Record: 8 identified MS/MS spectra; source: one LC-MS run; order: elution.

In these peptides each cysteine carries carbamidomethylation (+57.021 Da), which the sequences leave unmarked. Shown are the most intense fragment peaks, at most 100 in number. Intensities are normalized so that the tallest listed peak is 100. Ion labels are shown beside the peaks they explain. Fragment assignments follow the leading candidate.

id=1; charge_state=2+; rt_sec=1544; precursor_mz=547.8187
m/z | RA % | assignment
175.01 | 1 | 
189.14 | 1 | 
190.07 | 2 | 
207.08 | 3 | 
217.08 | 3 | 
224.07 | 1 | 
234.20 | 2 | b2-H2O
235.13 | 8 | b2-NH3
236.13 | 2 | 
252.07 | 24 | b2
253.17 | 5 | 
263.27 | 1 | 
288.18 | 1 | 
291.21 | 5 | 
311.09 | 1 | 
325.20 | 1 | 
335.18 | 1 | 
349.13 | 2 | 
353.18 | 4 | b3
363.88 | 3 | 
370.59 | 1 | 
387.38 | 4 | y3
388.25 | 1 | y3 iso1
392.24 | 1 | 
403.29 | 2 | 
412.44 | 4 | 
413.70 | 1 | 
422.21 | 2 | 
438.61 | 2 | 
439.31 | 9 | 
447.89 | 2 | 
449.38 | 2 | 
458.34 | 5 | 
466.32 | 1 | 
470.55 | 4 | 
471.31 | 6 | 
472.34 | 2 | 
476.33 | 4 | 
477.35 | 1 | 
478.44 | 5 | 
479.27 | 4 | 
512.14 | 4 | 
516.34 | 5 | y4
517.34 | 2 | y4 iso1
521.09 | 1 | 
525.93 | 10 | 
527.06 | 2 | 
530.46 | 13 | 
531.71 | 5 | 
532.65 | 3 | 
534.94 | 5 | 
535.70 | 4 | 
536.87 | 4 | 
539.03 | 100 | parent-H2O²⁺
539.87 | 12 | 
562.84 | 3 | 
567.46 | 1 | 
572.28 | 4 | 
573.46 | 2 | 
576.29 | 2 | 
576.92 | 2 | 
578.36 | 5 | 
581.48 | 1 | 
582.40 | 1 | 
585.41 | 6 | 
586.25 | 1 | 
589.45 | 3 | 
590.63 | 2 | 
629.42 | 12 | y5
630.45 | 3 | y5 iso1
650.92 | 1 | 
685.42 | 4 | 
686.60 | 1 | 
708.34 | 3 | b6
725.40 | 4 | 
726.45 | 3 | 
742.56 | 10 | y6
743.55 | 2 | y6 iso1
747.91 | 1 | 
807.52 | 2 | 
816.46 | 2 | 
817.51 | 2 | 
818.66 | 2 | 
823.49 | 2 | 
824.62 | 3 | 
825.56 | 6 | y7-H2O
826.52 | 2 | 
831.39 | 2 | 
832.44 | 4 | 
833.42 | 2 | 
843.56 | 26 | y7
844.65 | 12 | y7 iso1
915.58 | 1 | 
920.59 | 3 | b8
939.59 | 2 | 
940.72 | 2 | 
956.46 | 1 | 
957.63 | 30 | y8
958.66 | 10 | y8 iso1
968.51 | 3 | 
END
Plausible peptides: {"HNTILEVLR": 0.99}
PTMs: none
Formula: C48H83N15O14
Theoretical neutral mass: 1093.6244 Da
Mass error: -1.4 ppm
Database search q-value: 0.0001
Organism: Trypanosoma brucei

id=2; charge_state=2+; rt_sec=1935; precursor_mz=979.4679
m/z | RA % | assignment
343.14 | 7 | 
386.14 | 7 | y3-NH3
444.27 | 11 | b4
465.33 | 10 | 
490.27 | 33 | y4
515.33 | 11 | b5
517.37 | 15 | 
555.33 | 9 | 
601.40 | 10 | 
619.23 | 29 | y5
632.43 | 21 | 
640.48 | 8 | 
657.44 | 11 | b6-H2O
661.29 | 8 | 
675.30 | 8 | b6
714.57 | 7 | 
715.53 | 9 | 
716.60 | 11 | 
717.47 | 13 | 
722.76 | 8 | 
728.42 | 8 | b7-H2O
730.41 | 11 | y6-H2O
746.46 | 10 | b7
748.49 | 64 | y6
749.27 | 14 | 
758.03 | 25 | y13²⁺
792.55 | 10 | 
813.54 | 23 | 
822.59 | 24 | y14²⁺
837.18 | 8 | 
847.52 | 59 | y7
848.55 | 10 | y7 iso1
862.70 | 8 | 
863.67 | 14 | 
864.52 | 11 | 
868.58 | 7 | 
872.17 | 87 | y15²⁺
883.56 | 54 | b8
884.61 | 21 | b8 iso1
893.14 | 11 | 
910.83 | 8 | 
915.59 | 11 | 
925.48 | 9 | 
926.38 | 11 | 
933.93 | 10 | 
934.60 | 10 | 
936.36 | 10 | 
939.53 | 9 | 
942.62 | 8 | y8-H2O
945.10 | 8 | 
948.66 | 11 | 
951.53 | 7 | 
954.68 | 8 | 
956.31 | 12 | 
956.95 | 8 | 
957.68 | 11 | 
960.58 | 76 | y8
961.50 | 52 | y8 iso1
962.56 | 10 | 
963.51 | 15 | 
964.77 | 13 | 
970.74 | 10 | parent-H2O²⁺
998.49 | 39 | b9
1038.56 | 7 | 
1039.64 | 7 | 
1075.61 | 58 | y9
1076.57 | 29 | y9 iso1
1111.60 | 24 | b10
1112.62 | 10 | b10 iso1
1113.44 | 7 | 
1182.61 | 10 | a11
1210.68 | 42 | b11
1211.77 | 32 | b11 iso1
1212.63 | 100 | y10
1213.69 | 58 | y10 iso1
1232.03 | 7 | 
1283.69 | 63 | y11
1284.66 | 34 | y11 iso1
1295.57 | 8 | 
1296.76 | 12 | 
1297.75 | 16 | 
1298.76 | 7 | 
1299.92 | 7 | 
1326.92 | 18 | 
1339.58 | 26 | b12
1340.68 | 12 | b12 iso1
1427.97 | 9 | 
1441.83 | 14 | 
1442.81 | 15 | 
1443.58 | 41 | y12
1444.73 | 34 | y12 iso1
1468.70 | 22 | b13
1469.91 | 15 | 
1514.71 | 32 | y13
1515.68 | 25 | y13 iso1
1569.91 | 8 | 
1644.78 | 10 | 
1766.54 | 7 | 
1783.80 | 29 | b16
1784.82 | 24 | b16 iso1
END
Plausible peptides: {"SKVEACAHDLVEESLDR": 0.99}
PTMs: only the fixed ones
Formula: C80H132N24O31S
Theoretical neutral mass: 1956.9211 Da
Mass error: +0.1 ppm
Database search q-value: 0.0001
Organism: Trypanosoma brucei

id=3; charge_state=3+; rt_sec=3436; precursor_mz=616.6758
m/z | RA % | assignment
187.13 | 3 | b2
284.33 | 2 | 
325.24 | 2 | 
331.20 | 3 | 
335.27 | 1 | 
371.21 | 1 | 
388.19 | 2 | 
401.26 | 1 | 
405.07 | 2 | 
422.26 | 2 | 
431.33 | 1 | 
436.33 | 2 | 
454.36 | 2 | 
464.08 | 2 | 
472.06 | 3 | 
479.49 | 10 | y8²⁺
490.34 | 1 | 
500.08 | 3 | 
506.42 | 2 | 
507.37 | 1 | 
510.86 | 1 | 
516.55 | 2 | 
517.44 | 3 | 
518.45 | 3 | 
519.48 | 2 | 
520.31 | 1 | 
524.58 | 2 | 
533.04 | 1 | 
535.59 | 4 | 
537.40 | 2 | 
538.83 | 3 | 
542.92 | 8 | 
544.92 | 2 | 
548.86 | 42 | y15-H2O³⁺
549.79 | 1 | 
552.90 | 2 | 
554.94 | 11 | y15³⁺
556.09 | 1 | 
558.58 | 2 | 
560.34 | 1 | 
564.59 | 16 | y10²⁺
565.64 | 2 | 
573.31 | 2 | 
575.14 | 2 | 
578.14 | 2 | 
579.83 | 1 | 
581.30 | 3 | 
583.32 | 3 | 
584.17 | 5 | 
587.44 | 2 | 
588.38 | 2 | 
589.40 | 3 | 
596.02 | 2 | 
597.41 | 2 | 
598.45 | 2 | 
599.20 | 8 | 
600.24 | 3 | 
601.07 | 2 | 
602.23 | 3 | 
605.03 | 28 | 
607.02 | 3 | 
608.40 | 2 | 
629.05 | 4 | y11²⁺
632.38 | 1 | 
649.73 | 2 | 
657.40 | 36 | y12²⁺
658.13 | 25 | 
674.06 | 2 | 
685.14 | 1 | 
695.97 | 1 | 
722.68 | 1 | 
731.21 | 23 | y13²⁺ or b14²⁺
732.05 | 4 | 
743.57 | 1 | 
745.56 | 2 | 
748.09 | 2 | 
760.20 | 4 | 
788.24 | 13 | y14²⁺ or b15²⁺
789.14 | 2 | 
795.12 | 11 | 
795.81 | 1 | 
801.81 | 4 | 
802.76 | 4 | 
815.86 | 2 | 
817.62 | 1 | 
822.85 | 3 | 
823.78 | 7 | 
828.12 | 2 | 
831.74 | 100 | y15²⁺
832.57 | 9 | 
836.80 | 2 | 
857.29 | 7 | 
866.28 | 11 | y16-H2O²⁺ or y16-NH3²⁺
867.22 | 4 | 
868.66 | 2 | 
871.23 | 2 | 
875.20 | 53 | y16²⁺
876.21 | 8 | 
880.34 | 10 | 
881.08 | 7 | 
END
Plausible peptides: {"VSSNFGEGIRPFLGLVR": 0.99}
PTMs: none
Formula: C84H134N24O23
Theoretical neutral mass: 1847.0054 Da
Mass error: +0.1 ppm
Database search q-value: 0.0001
Organism: Trypanosoma brucei

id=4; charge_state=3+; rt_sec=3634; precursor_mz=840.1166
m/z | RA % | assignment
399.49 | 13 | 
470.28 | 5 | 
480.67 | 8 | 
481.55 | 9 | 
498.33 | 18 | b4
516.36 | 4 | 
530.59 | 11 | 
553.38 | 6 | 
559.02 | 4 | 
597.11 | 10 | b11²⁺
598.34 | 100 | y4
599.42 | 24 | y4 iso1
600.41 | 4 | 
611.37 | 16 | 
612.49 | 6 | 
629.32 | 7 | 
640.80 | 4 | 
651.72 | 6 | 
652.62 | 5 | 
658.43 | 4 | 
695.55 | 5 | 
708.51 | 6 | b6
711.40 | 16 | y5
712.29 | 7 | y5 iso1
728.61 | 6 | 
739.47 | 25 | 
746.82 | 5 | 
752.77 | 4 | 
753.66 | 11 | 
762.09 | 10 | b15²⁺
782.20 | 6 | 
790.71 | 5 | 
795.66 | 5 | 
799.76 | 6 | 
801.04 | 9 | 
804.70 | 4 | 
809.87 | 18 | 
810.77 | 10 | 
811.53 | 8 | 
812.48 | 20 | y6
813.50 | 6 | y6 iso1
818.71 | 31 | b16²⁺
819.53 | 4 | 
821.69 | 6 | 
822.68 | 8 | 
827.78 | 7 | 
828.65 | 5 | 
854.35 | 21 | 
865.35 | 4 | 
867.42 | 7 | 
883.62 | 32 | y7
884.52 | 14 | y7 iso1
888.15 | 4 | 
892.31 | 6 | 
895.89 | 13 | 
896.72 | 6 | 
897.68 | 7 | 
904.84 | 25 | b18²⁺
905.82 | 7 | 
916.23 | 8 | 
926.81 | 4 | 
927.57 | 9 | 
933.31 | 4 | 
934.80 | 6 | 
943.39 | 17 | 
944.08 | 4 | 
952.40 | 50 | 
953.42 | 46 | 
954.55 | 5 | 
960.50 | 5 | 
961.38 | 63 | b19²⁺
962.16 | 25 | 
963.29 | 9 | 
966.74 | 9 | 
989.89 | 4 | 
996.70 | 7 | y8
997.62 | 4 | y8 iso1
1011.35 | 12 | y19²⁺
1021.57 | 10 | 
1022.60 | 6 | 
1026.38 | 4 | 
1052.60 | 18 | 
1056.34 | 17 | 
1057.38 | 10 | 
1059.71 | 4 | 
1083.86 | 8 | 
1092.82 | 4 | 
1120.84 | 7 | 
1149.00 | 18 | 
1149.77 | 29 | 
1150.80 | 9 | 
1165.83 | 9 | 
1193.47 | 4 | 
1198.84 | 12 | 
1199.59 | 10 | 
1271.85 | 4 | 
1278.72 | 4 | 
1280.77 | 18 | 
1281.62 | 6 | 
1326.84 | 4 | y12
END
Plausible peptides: {"RNNIPLSLGNIGDGTIATIPYYR": 0.90}
PTMs: none
Formula: C112H180N32O34
Theoretical neutral mass: 2517.3340 Da
Mass error: -2.4 ppm
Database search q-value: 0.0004
Organism: Trypanosoma brucei

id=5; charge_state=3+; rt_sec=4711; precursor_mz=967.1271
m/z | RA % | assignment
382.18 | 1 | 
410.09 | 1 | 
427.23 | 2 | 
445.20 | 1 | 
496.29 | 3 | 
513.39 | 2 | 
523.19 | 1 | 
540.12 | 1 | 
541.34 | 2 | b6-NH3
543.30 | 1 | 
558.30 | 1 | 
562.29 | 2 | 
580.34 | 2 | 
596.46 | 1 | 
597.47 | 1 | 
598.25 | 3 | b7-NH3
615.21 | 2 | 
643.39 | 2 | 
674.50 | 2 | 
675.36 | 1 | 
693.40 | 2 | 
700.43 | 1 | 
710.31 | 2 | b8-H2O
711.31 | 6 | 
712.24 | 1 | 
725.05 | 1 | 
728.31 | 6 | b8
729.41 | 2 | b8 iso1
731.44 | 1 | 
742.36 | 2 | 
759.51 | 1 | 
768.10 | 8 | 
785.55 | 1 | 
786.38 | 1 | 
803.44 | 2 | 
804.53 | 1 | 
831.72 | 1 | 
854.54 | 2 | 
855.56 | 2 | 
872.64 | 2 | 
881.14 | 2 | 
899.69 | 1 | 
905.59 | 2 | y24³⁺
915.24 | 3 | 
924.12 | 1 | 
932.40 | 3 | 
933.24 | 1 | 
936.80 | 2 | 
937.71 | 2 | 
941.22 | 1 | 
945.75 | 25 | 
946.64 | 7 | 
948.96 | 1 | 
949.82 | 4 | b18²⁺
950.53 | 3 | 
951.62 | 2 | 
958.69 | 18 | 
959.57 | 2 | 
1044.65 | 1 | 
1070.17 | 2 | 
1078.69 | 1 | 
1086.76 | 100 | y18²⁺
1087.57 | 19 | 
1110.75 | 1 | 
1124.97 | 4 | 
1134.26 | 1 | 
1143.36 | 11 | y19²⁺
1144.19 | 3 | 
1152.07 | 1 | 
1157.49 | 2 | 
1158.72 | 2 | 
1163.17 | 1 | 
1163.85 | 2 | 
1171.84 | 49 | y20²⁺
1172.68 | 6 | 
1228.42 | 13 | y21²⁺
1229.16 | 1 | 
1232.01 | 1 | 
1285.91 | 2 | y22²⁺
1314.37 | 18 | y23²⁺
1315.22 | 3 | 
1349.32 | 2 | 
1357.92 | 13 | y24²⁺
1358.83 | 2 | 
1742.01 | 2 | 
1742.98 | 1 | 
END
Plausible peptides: {"NASGDLGLPQWVAEMEAQVEGEEQRR": 0.90}
PTMs: none
Formula: C121H191N37O44S
Theoretical neutral mass: 2898.3566 Da
Mass error: +1.0 ppm
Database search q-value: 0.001
Organism: Trypanosoma brucei

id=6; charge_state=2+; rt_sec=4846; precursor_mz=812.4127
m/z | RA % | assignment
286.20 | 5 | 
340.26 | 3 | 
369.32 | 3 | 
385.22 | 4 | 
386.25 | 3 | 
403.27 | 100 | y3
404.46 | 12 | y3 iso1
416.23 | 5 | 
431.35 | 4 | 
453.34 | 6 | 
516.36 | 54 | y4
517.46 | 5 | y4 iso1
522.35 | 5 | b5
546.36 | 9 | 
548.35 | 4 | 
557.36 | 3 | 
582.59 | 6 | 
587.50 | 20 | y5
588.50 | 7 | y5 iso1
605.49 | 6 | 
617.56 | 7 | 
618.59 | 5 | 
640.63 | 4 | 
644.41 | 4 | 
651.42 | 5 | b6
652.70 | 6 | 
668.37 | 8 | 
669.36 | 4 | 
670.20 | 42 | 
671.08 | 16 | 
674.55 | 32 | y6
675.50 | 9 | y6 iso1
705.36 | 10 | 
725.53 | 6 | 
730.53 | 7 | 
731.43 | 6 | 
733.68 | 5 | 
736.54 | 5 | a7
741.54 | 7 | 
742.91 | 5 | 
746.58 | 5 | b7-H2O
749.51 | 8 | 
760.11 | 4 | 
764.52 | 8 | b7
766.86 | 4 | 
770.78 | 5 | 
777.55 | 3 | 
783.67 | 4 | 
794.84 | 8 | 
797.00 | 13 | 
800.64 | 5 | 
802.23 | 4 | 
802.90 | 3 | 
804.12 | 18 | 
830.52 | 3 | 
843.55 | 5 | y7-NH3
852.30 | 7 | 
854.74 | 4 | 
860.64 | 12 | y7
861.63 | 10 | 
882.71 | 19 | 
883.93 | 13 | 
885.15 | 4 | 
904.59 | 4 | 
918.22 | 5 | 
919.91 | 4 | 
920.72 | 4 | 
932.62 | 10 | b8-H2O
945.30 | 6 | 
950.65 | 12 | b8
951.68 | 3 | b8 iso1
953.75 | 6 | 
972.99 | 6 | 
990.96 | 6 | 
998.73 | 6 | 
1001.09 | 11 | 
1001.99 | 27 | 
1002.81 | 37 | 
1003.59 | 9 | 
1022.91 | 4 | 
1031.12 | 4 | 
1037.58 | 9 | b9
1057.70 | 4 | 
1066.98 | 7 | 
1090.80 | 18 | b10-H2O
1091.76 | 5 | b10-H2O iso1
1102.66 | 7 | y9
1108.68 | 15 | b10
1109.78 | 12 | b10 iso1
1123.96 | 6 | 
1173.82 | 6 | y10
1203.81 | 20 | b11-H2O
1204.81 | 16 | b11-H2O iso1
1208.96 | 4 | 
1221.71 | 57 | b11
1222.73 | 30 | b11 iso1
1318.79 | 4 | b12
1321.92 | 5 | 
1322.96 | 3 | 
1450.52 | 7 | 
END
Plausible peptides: {"SSYLAELWSALPMR": 0.99}
PTMs: none
Formula: C74H114N18O21S
Theoretical neutral mass: 1622.8127 Da
Mass error: -1.1 ppm
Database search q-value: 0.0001
Organism: Trypanosoma brucei

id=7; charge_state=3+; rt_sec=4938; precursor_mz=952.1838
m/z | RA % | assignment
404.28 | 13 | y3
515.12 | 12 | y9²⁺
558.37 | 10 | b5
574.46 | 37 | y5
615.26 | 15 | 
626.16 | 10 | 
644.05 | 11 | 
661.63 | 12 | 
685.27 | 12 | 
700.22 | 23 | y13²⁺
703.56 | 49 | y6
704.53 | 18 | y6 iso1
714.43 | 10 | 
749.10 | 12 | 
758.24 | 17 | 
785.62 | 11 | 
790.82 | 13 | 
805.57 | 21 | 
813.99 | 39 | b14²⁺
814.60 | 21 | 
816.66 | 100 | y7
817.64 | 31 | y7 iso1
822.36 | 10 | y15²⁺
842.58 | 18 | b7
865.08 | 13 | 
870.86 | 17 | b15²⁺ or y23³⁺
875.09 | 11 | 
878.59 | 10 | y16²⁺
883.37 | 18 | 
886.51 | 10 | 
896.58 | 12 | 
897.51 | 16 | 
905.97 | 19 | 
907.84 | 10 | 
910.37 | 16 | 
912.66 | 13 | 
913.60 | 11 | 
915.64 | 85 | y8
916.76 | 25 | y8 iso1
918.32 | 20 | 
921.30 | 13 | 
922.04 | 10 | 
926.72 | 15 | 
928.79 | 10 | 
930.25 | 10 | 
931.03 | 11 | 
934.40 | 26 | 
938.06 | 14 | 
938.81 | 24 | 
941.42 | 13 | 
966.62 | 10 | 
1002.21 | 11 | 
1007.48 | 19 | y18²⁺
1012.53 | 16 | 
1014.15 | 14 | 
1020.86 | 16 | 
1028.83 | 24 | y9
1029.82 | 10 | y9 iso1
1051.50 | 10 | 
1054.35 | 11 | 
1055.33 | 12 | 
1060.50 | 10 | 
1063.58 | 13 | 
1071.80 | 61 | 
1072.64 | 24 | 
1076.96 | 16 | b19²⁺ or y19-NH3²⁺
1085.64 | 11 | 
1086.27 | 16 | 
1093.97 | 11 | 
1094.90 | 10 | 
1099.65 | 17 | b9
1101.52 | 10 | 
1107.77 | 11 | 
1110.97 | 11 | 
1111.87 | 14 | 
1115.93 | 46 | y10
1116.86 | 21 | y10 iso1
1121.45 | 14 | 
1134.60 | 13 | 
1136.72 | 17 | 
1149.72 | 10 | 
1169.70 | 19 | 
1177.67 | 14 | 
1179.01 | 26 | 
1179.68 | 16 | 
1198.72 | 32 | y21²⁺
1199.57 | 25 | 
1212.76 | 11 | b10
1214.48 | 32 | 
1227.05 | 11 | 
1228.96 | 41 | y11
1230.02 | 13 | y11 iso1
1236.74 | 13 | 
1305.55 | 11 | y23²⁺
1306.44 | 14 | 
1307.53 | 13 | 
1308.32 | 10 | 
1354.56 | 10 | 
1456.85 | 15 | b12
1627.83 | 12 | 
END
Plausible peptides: {"NMNVVQRPCIEDGLLSLVLEAVTKR": 0.99}
PTMs: only the fixed ones
Formula: C122H212N36O38S2
Theoretical neutral mass: 2853.5205 Da
Mass error: +3.2 ppm
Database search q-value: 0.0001
Organism: Trypanosoma brucei

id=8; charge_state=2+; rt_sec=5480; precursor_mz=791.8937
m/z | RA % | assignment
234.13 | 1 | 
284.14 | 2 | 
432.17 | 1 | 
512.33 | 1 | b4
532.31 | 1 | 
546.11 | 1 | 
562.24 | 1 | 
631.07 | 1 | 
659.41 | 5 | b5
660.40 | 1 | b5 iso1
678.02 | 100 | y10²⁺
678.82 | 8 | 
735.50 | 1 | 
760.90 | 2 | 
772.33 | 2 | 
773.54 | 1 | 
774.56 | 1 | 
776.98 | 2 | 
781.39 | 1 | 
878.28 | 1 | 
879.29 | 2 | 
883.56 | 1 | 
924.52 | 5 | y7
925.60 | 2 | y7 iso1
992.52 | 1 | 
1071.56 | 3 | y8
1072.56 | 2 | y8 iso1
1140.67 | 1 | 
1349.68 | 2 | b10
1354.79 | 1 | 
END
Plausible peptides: {"DIPWFMPYLWSK": 0.90}
PTMs: none
Formula: C80H107N15O17S
Theoretical neutral mass: 1581.7690 Da
Mass error: +2.4 ppm
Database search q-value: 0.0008
Organism: Trypanosoma brucei

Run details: Source species: Trypanosoma brucei brucei TREU927. The sample: strain: TREU927; material: affinity-purified mitoribosomal small subunit assembly intermediate. Proteins were digested with trypsin. MS/MS acquired on LTQ Orbitrap Elite. Fragments were measured at unit resolution, so match them within 0.5 m/z.